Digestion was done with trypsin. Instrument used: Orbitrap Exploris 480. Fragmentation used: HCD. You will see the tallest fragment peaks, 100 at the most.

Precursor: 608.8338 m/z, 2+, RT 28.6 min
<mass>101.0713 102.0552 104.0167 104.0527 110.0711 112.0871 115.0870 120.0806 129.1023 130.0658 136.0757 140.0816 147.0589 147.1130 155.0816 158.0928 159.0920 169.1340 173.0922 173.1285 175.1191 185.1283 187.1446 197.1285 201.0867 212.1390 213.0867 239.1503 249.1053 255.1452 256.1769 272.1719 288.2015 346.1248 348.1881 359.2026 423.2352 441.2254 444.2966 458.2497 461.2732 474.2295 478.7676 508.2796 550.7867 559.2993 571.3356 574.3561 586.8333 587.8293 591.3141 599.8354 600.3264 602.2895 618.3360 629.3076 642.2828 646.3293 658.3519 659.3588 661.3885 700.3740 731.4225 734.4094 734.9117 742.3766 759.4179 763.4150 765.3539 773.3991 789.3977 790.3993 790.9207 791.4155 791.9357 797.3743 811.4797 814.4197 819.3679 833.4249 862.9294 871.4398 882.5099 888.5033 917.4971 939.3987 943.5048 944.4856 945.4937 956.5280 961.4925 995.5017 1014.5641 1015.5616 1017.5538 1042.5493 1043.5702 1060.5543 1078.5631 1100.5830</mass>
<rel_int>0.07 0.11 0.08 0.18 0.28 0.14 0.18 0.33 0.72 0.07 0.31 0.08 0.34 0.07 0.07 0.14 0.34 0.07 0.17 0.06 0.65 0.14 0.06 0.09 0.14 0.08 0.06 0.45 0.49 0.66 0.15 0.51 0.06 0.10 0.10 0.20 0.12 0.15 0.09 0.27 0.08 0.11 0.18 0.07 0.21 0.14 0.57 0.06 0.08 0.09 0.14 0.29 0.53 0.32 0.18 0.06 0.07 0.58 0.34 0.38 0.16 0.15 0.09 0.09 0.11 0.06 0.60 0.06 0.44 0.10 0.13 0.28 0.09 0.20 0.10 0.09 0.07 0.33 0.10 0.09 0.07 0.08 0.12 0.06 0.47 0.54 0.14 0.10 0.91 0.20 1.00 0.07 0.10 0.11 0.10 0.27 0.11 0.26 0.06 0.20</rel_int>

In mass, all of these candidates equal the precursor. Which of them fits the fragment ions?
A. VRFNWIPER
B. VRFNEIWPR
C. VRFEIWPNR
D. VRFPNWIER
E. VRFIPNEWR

Result: B, VRFNEIWPR. Counting the matched b and y ions gives 7 for A, 13 for B, 6 for C, 6 for D and 6 for E.

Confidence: 99%
Fragment ions: 961.4925: y7, 945.4937: b7, 255.1452: y2-17, 175.1191: y1, 759.4179: b6, 646.3293: b5, 571.3356: y4, 600.3264: precursor-17(2+), 272.1719: y2, 917.4971: a7, 239.1503: b2-17, 159.0920: imm W, 120.0806: imm F, 814.4197: y6, 599.8354: precursor-18(2+), 1042.5493: b8, 458.2497: y3, 550.7867: y8-17(2+), 618.3360: a5, 700.3740: y5, 256.1769: b2, 441.2254: y3-17, 158.0928: y1-17, 112.0871: imm R-17, 559.2993: y8(2+), 102.0552: imm E, 731.4225: a6, 629.3076: b5-17